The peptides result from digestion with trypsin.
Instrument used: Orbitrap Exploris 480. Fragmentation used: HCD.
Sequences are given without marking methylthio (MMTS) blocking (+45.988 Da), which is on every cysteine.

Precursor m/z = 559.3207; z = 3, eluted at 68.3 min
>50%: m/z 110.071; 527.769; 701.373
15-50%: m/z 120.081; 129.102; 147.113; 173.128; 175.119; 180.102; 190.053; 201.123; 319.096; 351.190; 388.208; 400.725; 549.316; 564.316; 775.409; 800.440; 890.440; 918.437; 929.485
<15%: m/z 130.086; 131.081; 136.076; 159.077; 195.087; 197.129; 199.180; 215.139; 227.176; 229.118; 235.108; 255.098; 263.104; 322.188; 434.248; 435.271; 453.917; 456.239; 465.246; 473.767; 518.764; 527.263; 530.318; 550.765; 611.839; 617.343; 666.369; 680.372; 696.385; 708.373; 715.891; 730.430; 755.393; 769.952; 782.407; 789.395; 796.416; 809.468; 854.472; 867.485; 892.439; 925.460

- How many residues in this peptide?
  It has 14 residues.

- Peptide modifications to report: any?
  None.

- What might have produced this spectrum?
  - HGILQFLHIYHAVK [confident]

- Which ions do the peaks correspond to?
  147.113 = y1, 617.343 = y5, 730.430 = y6, 867.485 = y7, 434.248 = y7^2, 564.316 = y9^2, 769.952 = y13^2, 195.087 = b2, 549.316 = b5, 696.385 = b6, 809.468 = b7, 473.767 = b8^2, 611.839 = b10^2, 680.372 = b11^2, 715.891 = b12^2, 129.102 = y1-18, 130.086 = y1-17, 110.071 = immonium H, 120.081 = immonium F, 136.076 = immonium Y

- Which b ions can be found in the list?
  b2, b5, b6, b7, b8, b10, b11 and b12.

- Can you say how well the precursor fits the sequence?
  Theoretical m/z = 559.3192, thus error = +2.6 ppm.

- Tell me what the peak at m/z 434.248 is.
  The peak at m/z 434.248 belongs to y7^2, i.e. the last 7 residues (HIYHAVK), charge 2+.

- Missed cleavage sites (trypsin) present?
  Missed sites: 0.